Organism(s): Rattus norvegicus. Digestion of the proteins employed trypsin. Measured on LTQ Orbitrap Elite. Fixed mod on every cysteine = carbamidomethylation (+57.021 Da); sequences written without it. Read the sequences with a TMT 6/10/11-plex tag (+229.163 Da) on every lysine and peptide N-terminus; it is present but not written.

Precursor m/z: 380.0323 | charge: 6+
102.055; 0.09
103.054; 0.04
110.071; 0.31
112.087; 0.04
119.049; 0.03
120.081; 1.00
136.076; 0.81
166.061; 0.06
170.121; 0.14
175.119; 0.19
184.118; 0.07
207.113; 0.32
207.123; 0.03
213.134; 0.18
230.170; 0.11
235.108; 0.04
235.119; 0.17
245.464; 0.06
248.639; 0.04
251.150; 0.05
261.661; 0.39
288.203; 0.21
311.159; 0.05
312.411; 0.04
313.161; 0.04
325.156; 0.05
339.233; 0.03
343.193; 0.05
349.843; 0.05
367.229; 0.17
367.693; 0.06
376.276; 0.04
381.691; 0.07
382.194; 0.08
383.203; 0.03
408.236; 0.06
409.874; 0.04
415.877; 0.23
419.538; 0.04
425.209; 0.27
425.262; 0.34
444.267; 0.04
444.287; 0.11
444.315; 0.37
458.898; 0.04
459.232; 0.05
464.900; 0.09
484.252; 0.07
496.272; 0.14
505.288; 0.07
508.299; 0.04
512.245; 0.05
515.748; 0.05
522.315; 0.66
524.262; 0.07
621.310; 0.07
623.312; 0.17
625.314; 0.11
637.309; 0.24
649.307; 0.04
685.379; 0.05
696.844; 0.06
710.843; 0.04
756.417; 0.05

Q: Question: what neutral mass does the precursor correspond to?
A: Neutral mass: 2274.150 Da; formula: (m/z − 1.00728) × 6.

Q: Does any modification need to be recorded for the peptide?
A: No, none.

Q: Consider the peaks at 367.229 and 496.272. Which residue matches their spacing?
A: Delta = 129.043; match: glutamate (E) (residue mass 129.043).

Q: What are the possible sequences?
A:
#1 HEEHERPEFVAYPHLR, near certain

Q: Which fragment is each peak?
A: 175.119: y1, 288.203: y2, 425.262: y3, 213.134: y3^2, 522.315: y4, 261.661: y4^2, 685.379: y5, 343.193: y5^2, 756.417: y6, 367.229: b1, 184.118: b1^2, 496.272: b2, 248.639: b2^2, 625.314: b3, 313.161: b3^2, 381.691: b4^2, 524.262: b6^2, 349.843: b6^3, 382.194: b7^3, 637.309: b8^2, 425.209: b8^3, 710.843: b9^2, 408.236: y3-NH3, 505.288: y4-NH3, 515.748: b6-NH3^2, 339.233: a1, 207.113: AY-CO internal, 207.123: PH-CO internal, 235.108: AY internal, 235.119: PH internal, 251.150: HL internal, 383.203: ERP internal, 512.245: ERPE internal, 102.055: E immonium, 110.071: H immonium, 112.087: R-NH3 immonium, 120.081: F immonium, 136.076: Y immonium, 230.170: tag ion

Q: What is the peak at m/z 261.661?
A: The signal at m/z 261.661 corresponds to y4^2, namely the last 4 residues (PHLR), charge 2+.

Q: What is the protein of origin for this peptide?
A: Cytochrome c oxidase subunit 6A1, mitochondrial (Cox6a1, P10818), residues 65 to 80.

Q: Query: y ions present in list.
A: y1, y2, y3, y4, y5 and y6.

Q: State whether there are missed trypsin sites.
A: There are none.